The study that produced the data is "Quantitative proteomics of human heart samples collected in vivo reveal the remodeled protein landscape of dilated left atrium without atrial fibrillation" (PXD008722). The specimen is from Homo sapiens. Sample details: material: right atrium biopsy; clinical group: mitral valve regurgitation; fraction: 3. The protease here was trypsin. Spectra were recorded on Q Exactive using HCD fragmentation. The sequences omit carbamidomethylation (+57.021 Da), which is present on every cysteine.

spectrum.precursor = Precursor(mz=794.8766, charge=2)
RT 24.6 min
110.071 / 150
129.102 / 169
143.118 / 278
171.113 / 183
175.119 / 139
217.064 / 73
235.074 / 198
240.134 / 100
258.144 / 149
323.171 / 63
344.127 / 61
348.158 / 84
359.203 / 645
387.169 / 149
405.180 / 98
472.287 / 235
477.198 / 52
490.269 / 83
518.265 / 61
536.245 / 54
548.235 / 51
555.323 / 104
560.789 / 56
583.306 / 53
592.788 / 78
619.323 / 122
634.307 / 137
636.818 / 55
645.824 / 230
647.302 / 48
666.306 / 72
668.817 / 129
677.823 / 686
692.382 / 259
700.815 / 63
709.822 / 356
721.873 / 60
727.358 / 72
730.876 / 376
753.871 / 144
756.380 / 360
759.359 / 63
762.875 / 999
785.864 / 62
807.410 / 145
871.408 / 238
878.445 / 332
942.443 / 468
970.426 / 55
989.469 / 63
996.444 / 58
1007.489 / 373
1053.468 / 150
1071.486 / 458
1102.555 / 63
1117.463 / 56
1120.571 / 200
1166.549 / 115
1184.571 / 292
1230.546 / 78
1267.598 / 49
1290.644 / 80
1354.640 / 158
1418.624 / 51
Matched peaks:
precursor-64(2+)	762.875
y12-64(2+)	677.823
y3	359.203
y8	942.443
y9	1071.486
y9-64	1007.489
y6	756.380
y12(2+)	709.822
y8-64	878.445
y10	1184.571
a2	143.118
y6-64	692.382
y7	871.408
y4	472.287
y10-64	1120.571
internal SM[Oxidation]	235.074
b2	171.113
y12-64	1354.640
y9-18	1053.468
imm H	110.071
b4-18	387.169
b3	258.144
y7-64	807.410
y1	175.119
y11-64(2+)	634.307
y5	619.323
y10-18	1166.549
y5-64	555.323
b3-18	240.134
b4	405.180
internal SM[Oxidation]L	348.158
a5	490.269
y10(2+)	592.788
b11	1230.546
internal SM[Oxidation]-18	217.064
y13-64(2+)	727.358
y11(2+)	666.306
y12-18(2+)	700.815
y13(2+)	759.359
precursor-18(2+)	785.864
b5	518.265
y10-64(2+)	560.789
b10	1117.463
b9	970.426
y9(2+)	536.245
b6-64	583.306
internal SM[Oxidation]LE	477.198
b6	647.302
Putative IDs:
  AVSM[Oxidation]LEADHM[Oxidation]LPSR (confidence 0.99)
Theoretical neutral mass: 1587.7385 Da | Precursor error: +0.1 ppm | Backbone bonds with an ion: 12 of 13 | Protein: Plakophilin-2 (PKP2, Q99959) | Position in protein: 356-369 | Organism: Homo sapiens | Neutral mass: 1587.739 Da